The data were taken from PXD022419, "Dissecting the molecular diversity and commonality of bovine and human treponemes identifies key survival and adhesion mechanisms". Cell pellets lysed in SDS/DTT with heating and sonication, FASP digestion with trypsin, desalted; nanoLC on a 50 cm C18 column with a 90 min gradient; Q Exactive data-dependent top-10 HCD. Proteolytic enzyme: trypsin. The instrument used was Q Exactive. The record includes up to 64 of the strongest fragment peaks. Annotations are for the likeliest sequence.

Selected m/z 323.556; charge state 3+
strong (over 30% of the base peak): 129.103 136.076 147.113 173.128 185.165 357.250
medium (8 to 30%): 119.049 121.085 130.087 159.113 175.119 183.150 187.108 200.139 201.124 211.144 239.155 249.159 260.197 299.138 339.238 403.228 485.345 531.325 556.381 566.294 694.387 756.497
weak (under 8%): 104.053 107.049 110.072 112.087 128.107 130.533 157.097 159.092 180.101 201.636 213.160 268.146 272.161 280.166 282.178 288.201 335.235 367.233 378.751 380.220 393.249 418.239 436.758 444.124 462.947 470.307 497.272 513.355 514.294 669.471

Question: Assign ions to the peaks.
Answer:
129.103 y1-H2O
130.087 y1-NH3
147.113 y1
185.165 a2
213.160 b2
260.197 y2
272.161 SIA internal
282.178 b3-H2O
335.235 y6++
339.238 y3-H2O
357.250 y3
378.751 y7++
485.345 y4
556.381 y5
669.471 y6
756.497 y7

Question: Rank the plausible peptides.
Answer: IVSIAKPIK
Confidence: 0.99
Other contenders: n/a

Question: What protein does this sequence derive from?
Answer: PTS beta-glucoside transporter subunit EIIBCA (FUT82_07755, A0AAE6ITI3, Treponema phagedenis), residues 484 to 492 (shared; other genes: 1).

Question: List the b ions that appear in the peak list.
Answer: b2.

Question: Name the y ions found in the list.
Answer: y1, y2, y3, y4, y5, y6 and y7.